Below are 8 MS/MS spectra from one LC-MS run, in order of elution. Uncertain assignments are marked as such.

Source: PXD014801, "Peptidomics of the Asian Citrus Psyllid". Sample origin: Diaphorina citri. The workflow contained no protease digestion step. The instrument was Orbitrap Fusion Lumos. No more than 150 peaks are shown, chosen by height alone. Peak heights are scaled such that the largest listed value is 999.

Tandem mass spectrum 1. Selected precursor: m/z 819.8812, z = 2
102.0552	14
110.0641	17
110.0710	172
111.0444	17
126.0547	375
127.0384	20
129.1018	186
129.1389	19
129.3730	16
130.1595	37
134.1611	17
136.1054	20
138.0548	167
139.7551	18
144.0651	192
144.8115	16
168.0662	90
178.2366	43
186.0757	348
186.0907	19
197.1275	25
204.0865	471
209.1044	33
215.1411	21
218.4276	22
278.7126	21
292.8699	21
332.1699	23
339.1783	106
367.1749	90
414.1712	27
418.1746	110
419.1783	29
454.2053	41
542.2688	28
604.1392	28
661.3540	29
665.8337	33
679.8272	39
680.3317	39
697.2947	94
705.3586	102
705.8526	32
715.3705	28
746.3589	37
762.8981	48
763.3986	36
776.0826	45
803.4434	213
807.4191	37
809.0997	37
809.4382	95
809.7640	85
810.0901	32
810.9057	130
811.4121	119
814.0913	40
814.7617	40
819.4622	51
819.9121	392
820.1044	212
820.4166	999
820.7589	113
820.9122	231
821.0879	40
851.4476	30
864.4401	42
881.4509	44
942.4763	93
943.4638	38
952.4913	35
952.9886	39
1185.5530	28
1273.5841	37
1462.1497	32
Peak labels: 418.1746 y3 +HFD, 746.3589 y6 +AKE, 942.4763 y8 +PV, 1185.5530 y10 +NE, 367.1749 b4, 454.2053 b5 +S, 697.2947 b7 +NE, 679.8272 b13^2+, 339.1783 a4, 102.0552 imm E, 110.0710 imm H, 419.1783 y3 isotope, 680.3317 b13^2+ isotope
ID: ASAHSNEPVAKEHFD
Confidence: 0.60

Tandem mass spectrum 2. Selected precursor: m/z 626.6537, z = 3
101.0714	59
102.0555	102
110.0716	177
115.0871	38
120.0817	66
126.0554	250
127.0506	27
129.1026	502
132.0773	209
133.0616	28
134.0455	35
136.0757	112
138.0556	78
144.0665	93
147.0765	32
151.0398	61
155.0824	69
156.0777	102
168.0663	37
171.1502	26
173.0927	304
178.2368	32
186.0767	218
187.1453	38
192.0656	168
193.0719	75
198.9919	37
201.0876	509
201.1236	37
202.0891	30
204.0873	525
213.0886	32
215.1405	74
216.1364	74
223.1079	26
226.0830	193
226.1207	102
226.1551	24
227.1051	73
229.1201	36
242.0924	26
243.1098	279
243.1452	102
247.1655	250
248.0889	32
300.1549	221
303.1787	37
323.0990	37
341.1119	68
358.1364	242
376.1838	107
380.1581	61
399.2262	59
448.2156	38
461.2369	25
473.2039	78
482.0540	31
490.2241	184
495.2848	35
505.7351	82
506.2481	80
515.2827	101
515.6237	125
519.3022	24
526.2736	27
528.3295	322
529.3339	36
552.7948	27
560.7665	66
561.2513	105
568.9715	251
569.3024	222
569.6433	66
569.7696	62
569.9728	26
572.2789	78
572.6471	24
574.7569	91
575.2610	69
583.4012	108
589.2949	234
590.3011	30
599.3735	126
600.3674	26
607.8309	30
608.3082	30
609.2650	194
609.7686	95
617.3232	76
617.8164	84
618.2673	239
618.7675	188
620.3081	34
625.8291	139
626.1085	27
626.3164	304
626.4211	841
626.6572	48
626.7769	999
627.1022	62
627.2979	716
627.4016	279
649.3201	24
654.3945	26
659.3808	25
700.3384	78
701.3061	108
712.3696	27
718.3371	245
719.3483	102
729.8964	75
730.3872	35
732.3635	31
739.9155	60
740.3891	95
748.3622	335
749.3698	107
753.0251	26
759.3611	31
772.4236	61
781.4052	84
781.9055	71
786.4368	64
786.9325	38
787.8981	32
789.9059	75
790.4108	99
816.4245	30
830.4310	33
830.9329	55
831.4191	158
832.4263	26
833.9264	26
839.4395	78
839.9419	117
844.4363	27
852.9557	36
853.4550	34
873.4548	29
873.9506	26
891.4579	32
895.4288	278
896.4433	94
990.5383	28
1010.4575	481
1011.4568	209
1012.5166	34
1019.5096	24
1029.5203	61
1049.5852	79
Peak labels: 134.0455 y1 +D, 248.0889 y2 +N, 376.1838 y3 +K, 490.2241 y4 +N, 589.2949 y5 +V, 718.3371 y6 +E, 831.4191 y7 +L, 1019.5096 y9 +ST, 789.9059 y15^2+, 839.4395 y16^2+ +V, 201.0876 b2 +AE, 300.1549 b3 +V, 399.2262 b4 +V, 772.4236 b8, 473.2039 y4-NH3, 701.3061 y6-NH3, 830.4310 y16-H2O^2+, 830.9329 y16-NH3^2+, 1029.5203 b11-H2O, 173.0927 a2, 626.6572 precursor^3+, 102.0555 imm E, 202.0891 b2 isotope, 590.3011 y5 isotope, 790.4108 y15^2+ isotope, 832.4263 y7 isotope, 839.9419 y16^2+ isotope
ID: AEVVSKSASSTLEVNKND
Confidence: 0.99
Intensity explained: 18%
Protein: DNA-directed RNA polymerase II subunit RPB1-like (LOC103520562, A0A1S3DKT0)
Protein's organism: Diaphorina citri

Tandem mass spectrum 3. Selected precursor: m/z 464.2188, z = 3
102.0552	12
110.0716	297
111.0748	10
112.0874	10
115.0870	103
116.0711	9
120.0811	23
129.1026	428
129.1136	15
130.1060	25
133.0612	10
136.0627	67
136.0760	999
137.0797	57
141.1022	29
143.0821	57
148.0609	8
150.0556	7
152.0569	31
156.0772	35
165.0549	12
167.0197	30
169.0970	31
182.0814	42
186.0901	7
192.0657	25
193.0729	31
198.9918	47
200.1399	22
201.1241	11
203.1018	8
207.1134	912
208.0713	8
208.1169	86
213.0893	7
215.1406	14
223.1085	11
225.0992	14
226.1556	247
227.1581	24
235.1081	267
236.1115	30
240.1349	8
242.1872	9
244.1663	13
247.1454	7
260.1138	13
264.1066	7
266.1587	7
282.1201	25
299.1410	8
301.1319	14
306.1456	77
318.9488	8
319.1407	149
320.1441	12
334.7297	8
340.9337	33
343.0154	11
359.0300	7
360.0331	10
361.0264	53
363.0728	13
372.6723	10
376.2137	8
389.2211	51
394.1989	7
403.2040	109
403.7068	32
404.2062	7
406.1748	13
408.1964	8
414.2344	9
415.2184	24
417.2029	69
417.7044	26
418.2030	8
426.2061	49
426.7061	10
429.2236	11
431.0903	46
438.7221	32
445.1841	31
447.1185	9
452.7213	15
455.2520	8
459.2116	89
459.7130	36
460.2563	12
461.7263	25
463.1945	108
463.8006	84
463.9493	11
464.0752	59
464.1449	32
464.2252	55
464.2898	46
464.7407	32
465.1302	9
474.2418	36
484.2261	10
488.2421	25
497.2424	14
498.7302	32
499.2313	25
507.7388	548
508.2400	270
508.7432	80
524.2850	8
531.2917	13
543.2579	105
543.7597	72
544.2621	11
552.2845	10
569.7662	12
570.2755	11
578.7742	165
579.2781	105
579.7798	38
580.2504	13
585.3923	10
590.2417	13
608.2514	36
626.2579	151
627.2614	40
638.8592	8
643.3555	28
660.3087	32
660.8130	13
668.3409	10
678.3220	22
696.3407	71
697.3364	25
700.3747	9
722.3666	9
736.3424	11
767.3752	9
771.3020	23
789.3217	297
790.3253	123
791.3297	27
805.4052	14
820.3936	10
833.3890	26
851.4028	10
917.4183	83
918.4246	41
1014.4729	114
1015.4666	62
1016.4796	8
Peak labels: 182.0814 y1 +Y, 319.1407 y2 +H, 406.1748 y3 +S, 626.2579 y5 +YG, 789.3217 y6 +Y, 917.4183 y7 +K, 459.2116 y7^2+, 1014.4729 y8 +P, 507.7388 y8^2+, 543.2579 y9^2+ +A, 578.7742 y10^2+ +A, 660.3087 y11^2+ +Y, 235.1081 b2 +AY, 306.1456 b3 +A, 301.1319 y2-H2O, 445.1841 y4-H2O, 608.2514 y5-H2O, 498.7302 y8-H2O^2+, 569.7662 y10-H2O^2+, 207.1134 a2, 115.0870 AA-CO internal, 141.1022 AP-CO internal, 143.0821 AA internal, 169.0970 AP internal, 225.0992 SH internal, 226.1556 PK internal, 240.1349 AAP internal, 282.1201 GSH internal, 389.2211 PKY internal, 460.2563 APKY internal, 552.2845 PKYY internal, 696.3407 PKYYGS internal, 110.0716 imm H, 136.0760 imm Y, 111.0748 imm H isotope, 137.0797 imm Y isotope, 208.1169 a2 isotope, 227.1581 PK internal isotope, 236.1115 b2 isotope, 320.1441 y2 isotope, 459.7130 y7^2+ isotope, 499.2313 y8-H2O^2+ isotope, 508.2400 y8^2+ isotope, 508.7432 y8^2+ 2nd isotope, 543.7597 y9^2+ isotope, 544.2621 y9^2+ 2nd isotope, 579.2781 y10^2+ isotope, 579.7798 y10^2+ 2nd isotope, 627.2614 y5 isotope, 660.8130 y11^2+ isotope, 790.3253 y6 isotope, 791.3297 y6 2nd isotope, 918.4246 y7 isotope
ID: AYAAPKYYGSHY
Confidence: 0.99
Intensity explained: 71%

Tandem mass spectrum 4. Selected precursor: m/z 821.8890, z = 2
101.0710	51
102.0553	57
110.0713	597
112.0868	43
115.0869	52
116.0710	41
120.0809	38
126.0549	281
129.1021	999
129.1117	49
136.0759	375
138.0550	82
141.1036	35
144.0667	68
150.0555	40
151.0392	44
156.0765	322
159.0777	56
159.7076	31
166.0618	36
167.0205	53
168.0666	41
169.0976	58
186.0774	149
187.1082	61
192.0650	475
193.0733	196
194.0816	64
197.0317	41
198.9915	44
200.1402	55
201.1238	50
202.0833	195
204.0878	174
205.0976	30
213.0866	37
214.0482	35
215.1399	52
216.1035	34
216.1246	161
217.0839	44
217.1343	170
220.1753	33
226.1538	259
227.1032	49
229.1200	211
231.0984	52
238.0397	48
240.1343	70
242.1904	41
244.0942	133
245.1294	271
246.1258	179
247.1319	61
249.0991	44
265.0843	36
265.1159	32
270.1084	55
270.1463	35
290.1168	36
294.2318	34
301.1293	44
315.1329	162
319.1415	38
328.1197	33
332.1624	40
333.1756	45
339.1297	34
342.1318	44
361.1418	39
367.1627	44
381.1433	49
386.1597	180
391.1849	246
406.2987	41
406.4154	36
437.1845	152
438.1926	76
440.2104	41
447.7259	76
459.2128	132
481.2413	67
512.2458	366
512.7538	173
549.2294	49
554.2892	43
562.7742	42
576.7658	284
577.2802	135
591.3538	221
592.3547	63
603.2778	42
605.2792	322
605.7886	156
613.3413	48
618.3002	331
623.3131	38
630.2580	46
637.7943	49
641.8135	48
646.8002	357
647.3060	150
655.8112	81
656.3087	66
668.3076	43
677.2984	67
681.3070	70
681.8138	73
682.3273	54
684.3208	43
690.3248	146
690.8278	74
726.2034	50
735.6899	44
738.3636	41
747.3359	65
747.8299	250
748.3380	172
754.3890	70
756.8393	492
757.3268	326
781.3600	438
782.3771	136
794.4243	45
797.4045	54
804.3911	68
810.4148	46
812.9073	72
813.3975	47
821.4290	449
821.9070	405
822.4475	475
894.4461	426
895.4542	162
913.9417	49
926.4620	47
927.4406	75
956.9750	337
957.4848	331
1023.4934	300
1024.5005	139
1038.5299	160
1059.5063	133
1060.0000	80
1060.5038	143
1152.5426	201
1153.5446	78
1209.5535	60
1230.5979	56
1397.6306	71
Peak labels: 333.1756 y3 +SNL, 481.2413 b5, 618.3002 b6 +H, 781.3600 b7 +Y, 391.1849 b7^2+, 894.4461 b8 +I, 447.7259 b8^2+, 1023.4934 b9 +E, 512.2458 b9^2+, 1152.5426 b10 +E, 576.7658 b10^2+, 1209.5535 b11 +G, 605.2792 b11^2+, 655.8112 b12^2+ +T, 1397.6306 b13 +S, 229.1200 y2-NH3, 646.8002 b12-H2O^2+, 690.3248 b13-H2O^2+, 747.3359 b14-H2O^2+, 747.8299 b14-NH3^2+, 101.0710 imm Q, 102.0553 imm E, 110.0713 imm H, 136.0759 imm Y, 647.3060 b12-H2O^2+ isotope, 656.3087 b12^2+ isotope, 690.8278 b13-H2O^2+ isotope, 748.3380 b14-NH3^2+ isotope, 895.4542 b8 isotope, 1024.5005 b9 isotope, 1153.5446 b10 isotope
ID: PPGTQHYIEEGTSNL
Confidence: 0.95
Intensity explained: 33%
Protein: Pollen-specific leucine-rich repeat extensin-like protein 2 (LOC103505110, A0A3Q0IJE5)
Protein's organism: Diaphorina citri

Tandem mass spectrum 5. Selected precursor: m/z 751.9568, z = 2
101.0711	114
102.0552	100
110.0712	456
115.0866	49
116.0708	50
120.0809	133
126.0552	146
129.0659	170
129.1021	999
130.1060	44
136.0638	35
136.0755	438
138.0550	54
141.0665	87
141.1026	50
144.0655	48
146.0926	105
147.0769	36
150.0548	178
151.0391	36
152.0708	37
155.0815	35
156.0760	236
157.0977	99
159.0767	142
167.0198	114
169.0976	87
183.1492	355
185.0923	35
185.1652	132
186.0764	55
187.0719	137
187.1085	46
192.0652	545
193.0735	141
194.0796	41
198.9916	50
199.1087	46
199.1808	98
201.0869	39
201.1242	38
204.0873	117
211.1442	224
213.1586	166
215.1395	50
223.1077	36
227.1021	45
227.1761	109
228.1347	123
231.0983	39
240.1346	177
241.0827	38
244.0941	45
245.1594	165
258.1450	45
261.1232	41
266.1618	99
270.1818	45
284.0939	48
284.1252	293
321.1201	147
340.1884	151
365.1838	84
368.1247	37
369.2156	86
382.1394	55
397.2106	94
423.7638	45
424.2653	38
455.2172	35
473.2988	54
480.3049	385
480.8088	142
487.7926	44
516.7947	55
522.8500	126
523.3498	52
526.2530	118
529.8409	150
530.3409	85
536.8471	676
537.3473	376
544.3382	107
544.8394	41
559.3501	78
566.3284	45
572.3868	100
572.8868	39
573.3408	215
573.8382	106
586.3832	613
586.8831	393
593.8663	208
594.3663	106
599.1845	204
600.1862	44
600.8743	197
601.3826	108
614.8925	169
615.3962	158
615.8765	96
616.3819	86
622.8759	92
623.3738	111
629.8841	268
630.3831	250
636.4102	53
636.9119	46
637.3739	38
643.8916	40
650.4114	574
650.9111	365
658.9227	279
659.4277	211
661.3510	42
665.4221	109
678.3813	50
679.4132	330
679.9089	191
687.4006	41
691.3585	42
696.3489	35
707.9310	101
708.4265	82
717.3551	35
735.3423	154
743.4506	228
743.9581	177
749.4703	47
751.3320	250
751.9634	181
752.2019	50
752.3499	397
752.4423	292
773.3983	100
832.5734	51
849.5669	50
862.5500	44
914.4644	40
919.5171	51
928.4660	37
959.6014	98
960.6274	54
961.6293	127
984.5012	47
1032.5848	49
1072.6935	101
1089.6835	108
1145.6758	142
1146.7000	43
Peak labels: 146.0926 y2 +GA-[-0.9840], 245.1594 y3 +V, 849.5669 y8, 658.9227 y12^2+, 187.0719 b2 +AD, 284.1252 b3 +P, 397.2106 b4 +I, 526.2530 b5 +E, 919.5171 b8 +KHK, 1032.5848 b9 +L, 516.7947 b9^2+, 1145.6758 b10 +I, 573.3408 b10^2+, 629.8841 b11^2+ +I, 679.4132 b12^2+ +V, 707.9310 b13^2+ +G, 960.6274 y9-NH3, 1089.6835 y10-NH3, 650.4114 y12-NH3^2+, 773.3983 b7-H2O, 159.0767 a2, 369.2156 a4, 743.4506 precursor-NH3^2+, 751.9634 precursor^2+, 270.1818 IVG internal, 340.1884 PIE internal, 455.2172 DPIE internal, 102.0552 imm E, 110.0712 imm H, 573.8382 b10^2+ isotope, 630.3831 b11^2+ isotope, 650.9111 y12-NH3^2+ isotope, 659.4277 y12^2+ isotope, 679.9089 b12^2+ isotope, 708.4265 b13^2+ isotope, 743.9581 precursor-NH3^2+ isotope
ID: ADPIEKHKLIIVGA-[-0.9840]
Confidence: 0.99
Intensity explained: 30%
Protein: Spermine oxidase-like isoform X1 (LOC103519269, A0A1S4EN64)
Protein's organism: Diaphorina citri

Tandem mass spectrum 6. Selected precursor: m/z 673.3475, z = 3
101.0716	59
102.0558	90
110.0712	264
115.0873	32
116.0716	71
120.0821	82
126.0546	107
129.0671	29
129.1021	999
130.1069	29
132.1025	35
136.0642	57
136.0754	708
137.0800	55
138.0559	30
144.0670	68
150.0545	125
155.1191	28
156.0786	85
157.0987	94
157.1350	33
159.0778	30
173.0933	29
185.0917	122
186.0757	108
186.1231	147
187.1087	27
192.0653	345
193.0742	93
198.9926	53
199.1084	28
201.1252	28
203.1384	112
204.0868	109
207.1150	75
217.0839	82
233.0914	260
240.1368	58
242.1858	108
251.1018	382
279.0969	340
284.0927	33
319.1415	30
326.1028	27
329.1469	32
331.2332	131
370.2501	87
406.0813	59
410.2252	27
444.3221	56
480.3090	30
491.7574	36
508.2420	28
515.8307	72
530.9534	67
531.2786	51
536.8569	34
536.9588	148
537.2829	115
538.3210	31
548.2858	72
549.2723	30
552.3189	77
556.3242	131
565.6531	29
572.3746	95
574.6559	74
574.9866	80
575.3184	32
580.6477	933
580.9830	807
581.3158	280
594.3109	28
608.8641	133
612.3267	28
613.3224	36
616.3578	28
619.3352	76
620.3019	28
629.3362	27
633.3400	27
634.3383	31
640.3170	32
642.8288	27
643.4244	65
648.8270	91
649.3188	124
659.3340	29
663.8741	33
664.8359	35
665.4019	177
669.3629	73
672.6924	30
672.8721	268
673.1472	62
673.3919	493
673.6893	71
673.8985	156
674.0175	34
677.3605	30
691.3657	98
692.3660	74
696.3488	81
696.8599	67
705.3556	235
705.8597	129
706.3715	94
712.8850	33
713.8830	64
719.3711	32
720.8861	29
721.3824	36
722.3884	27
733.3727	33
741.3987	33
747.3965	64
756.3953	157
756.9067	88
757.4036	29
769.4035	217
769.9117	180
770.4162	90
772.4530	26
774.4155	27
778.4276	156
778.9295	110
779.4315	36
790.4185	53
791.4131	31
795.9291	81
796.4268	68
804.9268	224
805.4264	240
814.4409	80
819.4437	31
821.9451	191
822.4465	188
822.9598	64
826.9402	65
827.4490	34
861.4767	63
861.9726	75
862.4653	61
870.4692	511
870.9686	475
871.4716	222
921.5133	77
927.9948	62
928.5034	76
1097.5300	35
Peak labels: 132.1025 y1 +L, 203.1384 y2 +A, 331.2332 y3 +K, 444.3221 y4 +L, 572.3746 y5 +Q, 643.4244 y6 +A, 921.5133 y8 +YD, 778.4276 y14^2+, 821.9451 y15^2+ +S, 870.4692 y16^2+ +P, 580.6477 y16^3+, 927.9948 y17^2+ +D, 279.0969 b2 +YD, 1097.5300 b10, 549.2723 b10^2+, 552.3189 y10-NH3^2+, 616.3578 y11-NH3^2+, 741.3987 y13-NH3^2+, 861.4767 y16-H2O^2+, 861.9726 y16-NH3^2+, 251.1018 a2, 329.1469 PSGS internal, 620.3019 PSGSYK internal, 101.0716 imm Q, 136.0754 imm Y, 137.0800 imm Y isotope, 580.9830 y16^3+ isotope, 581.3158 y16^3+ 2nd isotope, 778.9295 y14^2+ isotope, 779.4315 y14^2+ 2nd isotope, 822.4465 y15^2+ isotope, 870.9686 y16^2+ isotope, 871.4716 y16^2+ 2nd isotope, 928.5034 y17^2+ isotope
ID: YDPSGSYKAKYDAQLKAL
Confidence: 0.99
Intensity explained: 39%

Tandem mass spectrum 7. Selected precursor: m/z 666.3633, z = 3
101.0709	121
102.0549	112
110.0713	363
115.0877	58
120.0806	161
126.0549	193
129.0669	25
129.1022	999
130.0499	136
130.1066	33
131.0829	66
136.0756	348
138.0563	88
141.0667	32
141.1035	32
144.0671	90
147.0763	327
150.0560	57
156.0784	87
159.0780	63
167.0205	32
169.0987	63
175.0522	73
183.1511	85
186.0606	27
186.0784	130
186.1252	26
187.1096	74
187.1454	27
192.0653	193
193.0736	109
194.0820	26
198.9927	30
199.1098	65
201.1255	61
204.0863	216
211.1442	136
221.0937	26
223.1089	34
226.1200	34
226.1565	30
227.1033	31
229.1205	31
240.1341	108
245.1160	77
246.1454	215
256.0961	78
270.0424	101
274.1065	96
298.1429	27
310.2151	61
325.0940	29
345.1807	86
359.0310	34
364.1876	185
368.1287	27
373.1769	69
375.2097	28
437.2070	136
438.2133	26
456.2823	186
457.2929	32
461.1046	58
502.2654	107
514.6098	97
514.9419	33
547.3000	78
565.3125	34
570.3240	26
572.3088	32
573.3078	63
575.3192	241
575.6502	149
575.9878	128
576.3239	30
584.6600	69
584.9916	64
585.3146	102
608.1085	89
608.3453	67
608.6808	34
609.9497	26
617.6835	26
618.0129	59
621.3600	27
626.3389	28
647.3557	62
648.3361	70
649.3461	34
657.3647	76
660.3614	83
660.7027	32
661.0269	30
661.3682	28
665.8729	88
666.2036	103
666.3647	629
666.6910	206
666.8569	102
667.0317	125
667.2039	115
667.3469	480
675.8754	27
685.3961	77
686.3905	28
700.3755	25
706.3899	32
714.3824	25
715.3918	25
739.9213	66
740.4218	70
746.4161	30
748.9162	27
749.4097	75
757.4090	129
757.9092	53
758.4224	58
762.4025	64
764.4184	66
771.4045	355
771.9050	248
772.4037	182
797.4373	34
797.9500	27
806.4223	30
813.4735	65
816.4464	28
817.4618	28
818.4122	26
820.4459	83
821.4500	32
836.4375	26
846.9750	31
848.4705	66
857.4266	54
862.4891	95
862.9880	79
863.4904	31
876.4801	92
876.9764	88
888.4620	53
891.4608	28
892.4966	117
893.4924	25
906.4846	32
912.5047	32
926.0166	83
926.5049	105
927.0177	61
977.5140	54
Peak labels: 147.0763 y1 +Q, 246.1454 y2 +V, 456.2823 y4 +PL, 892.4966 y8, 575.3192 y10^2+ +EK, 748.9162 y13^2+ +ALY, 862.4891 y15^2+ +VK, 647.3557 y17^3+ +TD, 159.0780 b2 +GT, 274.1065 b3 +D, 373.1769 b4 +V, 572.3088 b6 +KA, 685.3961 b7 +L, 848.4705 b8 +Y, 977.5140 b9 +E, 771.4045 b14^2+, 876.4801 b16^2+ +PL, 926.0166 b17^2+ +V, 129.0669 y1-H2O, 130.0499 y1-NH3, 229.1205 y2-NH3, 817.4618 y7-H2O, 648.3361 y11-NH3^2+, 739.9213 y13-H2O^2+, 141.0667 b2-H2O, 256.0961 b3-H2O, 573.3078 b11-NH3^2+, 762.4025 b14-H2O^2+, 131.0829 a2, 345.1807 a4, 660.3614 precursor-H2O^3+, 666.3647 precursor^3+, 310.2151 PLV internal, 101.0709 imm Q, 102.0549 imm E, 110.0713 imm H, 136.0756 imm Y, 740.4218 y13-H2O^2+ isotope, 771.9050 b14^2+ isotope, 772.4037 b14^2+ 2nd isotope, 862.9880 y15^2+ isotope, 863.4904 y15^2+ 2nd isotope, 876.9764 b16^2+ isotope, 893.4924 y8 isotope
ID: GTDVKALYEKGELHPLVQ
Confidence: 0.98
Intensity explained: 40%
Protein: Glutaredoxin-2, mitochondrial (LOC103505055, A0A1S4E6Y6)
Protein's organism: Diaphorina citri

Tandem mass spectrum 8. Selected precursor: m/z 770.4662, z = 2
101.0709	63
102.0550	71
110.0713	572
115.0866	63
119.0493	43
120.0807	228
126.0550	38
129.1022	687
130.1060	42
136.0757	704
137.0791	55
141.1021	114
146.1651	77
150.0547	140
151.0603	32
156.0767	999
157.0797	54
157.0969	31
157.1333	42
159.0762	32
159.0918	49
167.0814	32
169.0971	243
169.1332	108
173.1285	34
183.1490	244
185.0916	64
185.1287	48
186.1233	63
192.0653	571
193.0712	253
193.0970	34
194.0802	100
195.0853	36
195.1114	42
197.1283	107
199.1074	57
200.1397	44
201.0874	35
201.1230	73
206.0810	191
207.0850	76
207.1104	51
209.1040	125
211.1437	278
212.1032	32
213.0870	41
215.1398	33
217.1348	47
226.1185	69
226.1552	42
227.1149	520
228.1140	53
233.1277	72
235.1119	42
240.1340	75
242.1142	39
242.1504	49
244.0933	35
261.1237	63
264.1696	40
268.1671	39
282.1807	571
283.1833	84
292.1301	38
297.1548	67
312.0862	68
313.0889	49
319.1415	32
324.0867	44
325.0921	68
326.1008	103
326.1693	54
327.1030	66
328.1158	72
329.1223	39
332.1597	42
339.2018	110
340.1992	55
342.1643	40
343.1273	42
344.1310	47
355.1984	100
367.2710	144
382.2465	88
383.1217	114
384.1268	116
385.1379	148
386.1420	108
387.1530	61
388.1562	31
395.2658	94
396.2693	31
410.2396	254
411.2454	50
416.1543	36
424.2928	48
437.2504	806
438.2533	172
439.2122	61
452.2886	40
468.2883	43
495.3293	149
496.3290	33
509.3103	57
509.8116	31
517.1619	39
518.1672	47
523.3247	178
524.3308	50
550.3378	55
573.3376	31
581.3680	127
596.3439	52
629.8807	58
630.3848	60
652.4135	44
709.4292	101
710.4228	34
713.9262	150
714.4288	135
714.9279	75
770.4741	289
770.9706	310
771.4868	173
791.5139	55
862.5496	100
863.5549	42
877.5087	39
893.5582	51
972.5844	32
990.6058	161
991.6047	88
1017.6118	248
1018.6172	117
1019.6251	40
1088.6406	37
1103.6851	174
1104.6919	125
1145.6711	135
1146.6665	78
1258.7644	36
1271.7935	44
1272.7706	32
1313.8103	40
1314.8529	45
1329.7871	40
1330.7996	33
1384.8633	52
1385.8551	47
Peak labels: 156.0767 y1 +H, 227.1149 y2 +A, 340.1992 y3 +I, 437.2504 y4 +P, 550.3378 y5 +I, 791.5139 y7 +KL, 1017.6118 y9 +PE, 509.3103 y9^2+, 1088.6406 y10 +A, 1145.6711 y11 +G, 573.3376 y11^2+, 1258.7644 y12 +L, 629.8807 y12^2+, 1329.7871 y13 +A, 713.9262 y14^2+ +P, 211.1437 b2 +LP, 282.1807 b3 +A, 395.2658 b4 +L, 452.2886 b5 +G, 523.3247 b6 +A, 877.5087 b9 +PEK, 990.6058 b10 +L, 1103.6851 b11 +I, 1313.8103 b13 +PI, 1384.8633 b14 +A, 209.1040 y2-H2O, 264.1696 b3-H2O, 972.5844 b10-H2O, 183.1490 a2, 367.2710 a4, 424.2928 a5, 495.3293 a6, 141.1021 PA-CO internal, 157.1333 AL-CO internal, 169.0971 PA internal, 185.1287 AL internal, 226.1185 GAP internal, 242.1504 ALG internal, 339.2018 PALG internal, 355.1984 PEK internal, 410.2396 PALGA internal, 581.3680 PEKLI internal, 102.0550 imm E, 110.0713 imm H, 157.0797 y1 isotope, 283.1833 b3 isotope, 396.2693 b4 isotope, 411.2454 PALGA internal isotope, 438.2533 y4 isotope, 496.3290 a6 isotope, 509.8116 y9^2+ isotope, 524.3308 b6 isotope, 630.3848 y12^2+ isotope, 714.4288 y14^2+ isotope, 714.9279 y14^2+ 2nd isotope, 991.6047 b10 isotope, 1018.6172 y9 isotope, 1019.6251 y9 2nd isotope, 1104.6919 b11 isotope, 1146.6665 y11 isotope, 1330.7996 y13 isotope, 1385.8551 b14 isotope
ID: LPALGAPEKLIPIAH
Confidence: 0.99
Intensity explained: 53%